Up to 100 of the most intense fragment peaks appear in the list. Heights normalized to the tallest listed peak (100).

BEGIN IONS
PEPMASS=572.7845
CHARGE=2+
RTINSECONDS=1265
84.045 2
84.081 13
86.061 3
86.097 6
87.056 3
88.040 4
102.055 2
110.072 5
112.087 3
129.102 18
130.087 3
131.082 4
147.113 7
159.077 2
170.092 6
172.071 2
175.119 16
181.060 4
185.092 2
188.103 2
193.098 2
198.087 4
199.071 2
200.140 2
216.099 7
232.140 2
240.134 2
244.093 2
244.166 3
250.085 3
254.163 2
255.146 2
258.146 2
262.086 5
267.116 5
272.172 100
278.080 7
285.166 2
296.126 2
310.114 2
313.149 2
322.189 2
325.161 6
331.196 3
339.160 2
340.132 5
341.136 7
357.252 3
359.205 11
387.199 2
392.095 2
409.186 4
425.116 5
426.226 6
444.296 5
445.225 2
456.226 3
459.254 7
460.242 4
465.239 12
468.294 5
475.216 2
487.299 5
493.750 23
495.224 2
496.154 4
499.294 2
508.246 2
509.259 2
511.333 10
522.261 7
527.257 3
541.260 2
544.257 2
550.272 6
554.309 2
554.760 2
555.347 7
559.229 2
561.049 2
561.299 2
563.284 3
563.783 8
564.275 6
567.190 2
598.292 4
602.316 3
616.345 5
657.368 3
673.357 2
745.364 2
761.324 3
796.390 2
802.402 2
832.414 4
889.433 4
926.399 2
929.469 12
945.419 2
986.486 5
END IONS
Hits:
#1 [Carbamidomethyl]-TGPSEEKPSR 75%
#2 [Carbamidomethyl]-TGPSEEKSPR 5%
#3 anything else 20%
Neutral mass: 1143.554 Da
Peaks accounted for for the leading candidate: y(9)++ 493.750; y(1) 175.119; K-NH3 immonium 84.081; y(8) 929.469; y(8)++ 465.239; y(3) 359.205; parent-H2O++ 563.783; b(2) 216.099; parent-NH3++ 564.275; y(9) 986.486; y(5) 616.345; y(4) 487.299; a(1) 131.082; b(2)-H2O 198.087; y(7) 832.414; R-NH3 immonium 112.087; b(3) 313.149; b(1) 159.077; a(2) 188.103; E-H2O immonium 84.045; E immonium 102.055

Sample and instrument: Taxon: Homo sapiens. Digestion was done with trypsin. Setup: Q Exactive HF, HCD.